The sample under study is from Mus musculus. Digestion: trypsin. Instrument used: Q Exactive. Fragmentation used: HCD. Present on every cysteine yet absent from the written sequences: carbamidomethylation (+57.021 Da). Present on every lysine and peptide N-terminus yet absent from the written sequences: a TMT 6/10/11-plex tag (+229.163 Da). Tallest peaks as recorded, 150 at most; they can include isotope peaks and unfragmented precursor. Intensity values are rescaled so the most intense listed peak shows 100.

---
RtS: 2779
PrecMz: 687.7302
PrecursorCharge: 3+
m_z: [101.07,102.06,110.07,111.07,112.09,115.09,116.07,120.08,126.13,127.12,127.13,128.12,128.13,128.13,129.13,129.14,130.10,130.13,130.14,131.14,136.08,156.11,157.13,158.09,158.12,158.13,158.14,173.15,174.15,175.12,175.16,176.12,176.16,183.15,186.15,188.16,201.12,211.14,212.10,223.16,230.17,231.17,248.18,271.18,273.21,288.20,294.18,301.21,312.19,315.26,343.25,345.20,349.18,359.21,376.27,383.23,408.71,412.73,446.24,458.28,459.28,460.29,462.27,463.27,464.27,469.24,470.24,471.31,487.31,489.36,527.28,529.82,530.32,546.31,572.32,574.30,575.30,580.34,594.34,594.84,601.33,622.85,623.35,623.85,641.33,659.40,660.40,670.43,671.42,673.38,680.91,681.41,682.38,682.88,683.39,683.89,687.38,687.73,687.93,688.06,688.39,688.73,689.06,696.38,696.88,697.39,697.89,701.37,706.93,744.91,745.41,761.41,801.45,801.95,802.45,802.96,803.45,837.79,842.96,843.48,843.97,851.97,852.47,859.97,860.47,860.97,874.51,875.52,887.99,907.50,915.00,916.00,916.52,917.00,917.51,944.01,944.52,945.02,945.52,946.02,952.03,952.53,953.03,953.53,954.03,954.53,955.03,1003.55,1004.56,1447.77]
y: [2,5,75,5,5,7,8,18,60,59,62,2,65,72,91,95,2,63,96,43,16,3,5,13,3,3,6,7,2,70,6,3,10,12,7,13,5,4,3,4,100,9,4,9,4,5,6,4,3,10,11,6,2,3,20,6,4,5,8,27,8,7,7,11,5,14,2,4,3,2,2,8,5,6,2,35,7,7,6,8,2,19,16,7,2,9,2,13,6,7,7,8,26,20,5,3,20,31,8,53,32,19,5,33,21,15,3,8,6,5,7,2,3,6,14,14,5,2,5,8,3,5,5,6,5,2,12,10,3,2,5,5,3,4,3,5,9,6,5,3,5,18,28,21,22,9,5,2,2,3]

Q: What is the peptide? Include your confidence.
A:
1. LDNEKEGFPITAIR	0.99

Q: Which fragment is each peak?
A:
ion	m/z
Imm-E	102.06
Imm-R-NH3	112.09
Imm-F	120.08
tag reporter	126.13
tag reporter	127.12
tag reporter	127.13
tag reporter	128.12
tag reporter	128.13
tag reporter	128.13
tag reporter	129.13
tag reporter	129.14
tag reporter	130.13
tag reporter	130.14
tag reporter	131.14
y1-NH3	158.09
y1	175.12
y1 isotope	176.12
whole tag	230.17
whole tag isotope	231.17
y2-NH3	271.18
y2	288.20
PIT-H2O internal	294.18
PIT internal	312.19
a1	315.26
b1	343.25
PITA internal	383.23
b2	458.28
b2 isotope	459.28
b5^2+	529.82
b5^2+ isotope	530.32
b3	572.32
b6^2+	594.34
b6^2+ isotope	594.84
b7^2+	622.85
b7^2+ isotope	623.35
b7^2+ 2nd isotope	623.85
y6	670.43
y6 isotope	671.42
a4	673.38
y10^2+	680.91
y10^2+ isotope	681.41
prec^3+	687.73
prec^3+ isotope	688.06
prec^3+ 2nd isotope	688.39
prec^3+ 3rd isotope	688.73
b8^2+	696.38
b8^2+ isotope	696.88
b8^2+ 2nd isotope	697.39
b8^2+ 3rd isotope	697.89
b4	701.37
b9^2+	744.91
b9^2+ isotope	745.41
b10^2+	801.45
y12^2+	802.45
y12^2+ isotope	802.96
y12^2+ 2nd isotope	803.45
b11-H2O^2+	842.96
b11^2+	851.97
b11^2+ isotope	852.47
y13^2+	859.97
y13^2+ isotope	860.47
y13^2+ 2nd isotope	860.97
y8	874.51
y8 isotope	875.52
y9	1003.55
y9 isotope	1004.56

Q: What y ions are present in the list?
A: y1, y2, y6, y8, y9, y10, y12 and y13.

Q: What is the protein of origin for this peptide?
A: Cyclin-dependent kinase 12 (Cdk12, Q14AX6), residues 756 to 769 (not unique: other genes encoding it, 1).

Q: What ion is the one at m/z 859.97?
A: At m/z 859.97: y13^2+, corresponding to the last 13 residues (DNEKEGFPITAIR), charge 2+.

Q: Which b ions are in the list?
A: b1, b2, b3, b4, b5, b6, b7, b8, b9, b10 and b11.